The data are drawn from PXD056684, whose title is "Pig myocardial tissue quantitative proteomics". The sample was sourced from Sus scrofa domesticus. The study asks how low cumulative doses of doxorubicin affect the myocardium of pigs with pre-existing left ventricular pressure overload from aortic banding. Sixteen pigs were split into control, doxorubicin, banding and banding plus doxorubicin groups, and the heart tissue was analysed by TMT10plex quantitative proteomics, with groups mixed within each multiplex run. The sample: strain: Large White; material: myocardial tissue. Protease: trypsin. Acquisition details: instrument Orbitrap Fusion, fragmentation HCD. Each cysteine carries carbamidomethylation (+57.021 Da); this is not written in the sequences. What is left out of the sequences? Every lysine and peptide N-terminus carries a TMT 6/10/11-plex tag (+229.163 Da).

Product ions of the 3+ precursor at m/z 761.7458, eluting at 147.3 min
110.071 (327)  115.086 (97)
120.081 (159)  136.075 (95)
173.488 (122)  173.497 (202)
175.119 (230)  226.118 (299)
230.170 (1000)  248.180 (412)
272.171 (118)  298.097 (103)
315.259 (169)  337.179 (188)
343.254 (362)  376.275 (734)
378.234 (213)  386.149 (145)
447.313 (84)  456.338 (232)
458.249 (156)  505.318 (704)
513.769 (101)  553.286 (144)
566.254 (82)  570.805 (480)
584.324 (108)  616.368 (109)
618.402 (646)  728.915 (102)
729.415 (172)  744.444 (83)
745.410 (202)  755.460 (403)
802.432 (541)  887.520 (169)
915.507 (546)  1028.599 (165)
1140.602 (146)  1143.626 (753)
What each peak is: 230.170 is cleaved tag, 1143.626 is b8, 376.275 is y1, 505.318 is y2, 618.402 is y3, 802.432 is b5, 570.805 is y7++, 755.460 is y4, 343.254 is b1, 110.071 is immonium H, 226.118 is internal PQ, 456.338 is b2, 378.234 is y4++, 745.410 is b4, 315.259 is a1, 1028.599 is b7, 458.249 is y5++, 1140.602 is y7, 386.149 is internal PQC, 616.368 is b3, 298.097 is internal CH, 513.769 is y6-NH3++
What it could be:
- LLCEGLLDPQCHLEK	firm
Chemical formula: C94[13C]8H169N23[15N]2O29S2
Bond coverage: 12 of 14
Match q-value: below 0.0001
Order not fixed by the main ion series: P9-Q10